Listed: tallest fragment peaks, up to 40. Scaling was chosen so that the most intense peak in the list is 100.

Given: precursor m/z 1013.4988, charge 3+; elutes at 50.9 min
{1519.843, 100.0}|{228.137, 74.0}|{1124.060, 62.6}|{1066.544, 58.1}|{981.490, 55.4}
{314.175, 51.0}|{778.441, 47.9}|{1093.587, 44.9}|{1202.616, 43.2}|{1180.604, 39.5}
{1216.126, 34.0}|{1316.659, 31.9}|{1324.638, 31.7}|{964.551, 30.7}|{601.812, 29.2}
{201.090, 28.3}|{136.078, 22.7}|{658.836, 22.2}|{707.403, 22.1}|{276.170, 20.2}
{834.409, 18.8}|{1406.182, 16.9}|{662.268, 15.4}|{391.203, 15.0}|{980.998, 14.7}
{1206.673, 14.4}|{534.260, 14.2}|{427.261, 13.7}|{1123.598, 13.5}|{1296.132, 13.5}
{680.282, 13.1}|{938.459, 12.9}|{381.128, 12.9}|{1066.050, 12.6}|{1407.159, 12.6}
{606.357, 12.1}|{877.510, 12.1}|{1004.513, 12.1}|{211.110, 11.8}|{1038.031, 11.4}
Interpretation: LNYGC[Carbamidomethyl]ALDGISN[Deamidated]TQTINPTGLGKDEETR (0.80) / LNYGC[Carbamidomethyl]ALDGISNTQ[Deamidated]TINPTGLGKDEETR (0.15)
Measured neutral mass: 3037.475 Da
Ions assigned for the first candidate:
{1519.843, 100.0} <n/a>|{228.137, 74.0} <b2>|{1124.060, 62.6} <y21++>|{1066.544, 58.1} <y20++>|{981.490, 55.4} <y18++>
{314.175, 51.0} <n/a>|{778.441, 47.9} <n/a>|{1093.587, 44.9} <n/a>|{1202.616, 43.2} <y11>|{1180.604, 39.5} <y22++>
{1216.126, 34.0} <y23++>|{1316.659, 31.9} <y12>|{1324.638, 31.7} <y25++>|{964.551, 30.7} <n/a>|{601.812, 29.2} <y11++>
{201.090, 28.3} <n/a>|{136.078, 22.7} <imm Y>|{658.836, 22.2} <y12++>|{707.403, 22.1} <n/a>|{276.170, 20.2} <y2>
{834.409, 18.8} <y7>|{1406.182, 16.9} <y26++>|{662.268, 15.4} <b6-NH3>|{391.203, 15.0} <b3>|{980.998, 14.7} <n/a>
{1206.673, 14.4} <n/a>|{534.260, 14.2} <y4>|{427.261, 13.7} <n/a>|{1123.598, 13.5} <n/a>|{1296.132, 13.5} <y24++>
{680.282, 13.1} <n/a>|{938.459, 12.9} <n/a>|{381.128, 12.9} <int YGC[Carbamidomethyl]>|{1066.050, 12.6} <n/a>|{1407.159, 12.6} <n/a>
{606.357, 12.1} <n/a>|{877.510, 12.1} <n/a>|{1004.513, 12.1} <y9>|{211.110, 11.8} <b2-NH3>|{1038.031, 11.4} <y19++>

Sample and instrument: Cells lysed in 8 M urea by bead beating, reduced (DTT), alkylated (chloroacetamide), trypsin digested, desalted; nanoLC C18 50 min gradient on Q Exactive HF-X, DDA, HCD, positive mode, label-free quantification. Sample conditions: material: bacterial cells; medium: meat simulation medium; time: exponential growth phase. Proteolysis: trypsin. Precursors were fragmented using HCD; instrument: Q Exactive HF-X.